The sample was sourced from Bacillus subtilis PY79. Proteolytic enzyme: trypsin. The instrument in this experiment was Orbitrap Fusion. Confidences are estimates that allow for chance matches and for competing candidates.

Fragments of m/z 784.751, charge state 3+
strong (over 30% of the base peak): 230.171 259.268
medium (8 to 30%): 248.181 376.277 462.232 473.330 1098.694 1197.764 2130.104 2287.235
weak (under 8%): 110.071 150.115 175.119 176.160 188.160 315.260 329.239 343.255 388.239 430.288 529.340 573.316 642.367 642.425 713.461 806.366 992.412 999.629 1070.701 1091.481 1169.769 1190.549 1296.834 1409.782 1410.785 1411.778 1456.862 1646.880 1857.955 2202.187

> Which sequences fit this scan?
- (tmt)-LSPDK(tmt)VVVC(cam)M(ox)TADTGER (confidence 99%)

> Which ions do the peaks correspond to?
175.119 y(1)
230.171 whole tag
315.260 a(1)
343.255 b(1)
430.288 b(2)
462.232 y(4)
642.367 b(4)
992.412 y(9)-CH4SO
999.629 b(5)
1070.701 a(6)
1091.481 y(10)-CH4SO
1098.694 b(6)
1169.769 a(7)
1190.549 y(11)-CH4SO
1197.764 b(7)
1296.834 b(8)
1456.862 b(9)
1646.880 y(13)-CH4SO

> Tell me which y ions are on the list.
y1 and y4.

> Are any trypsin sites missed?
1 (after K5).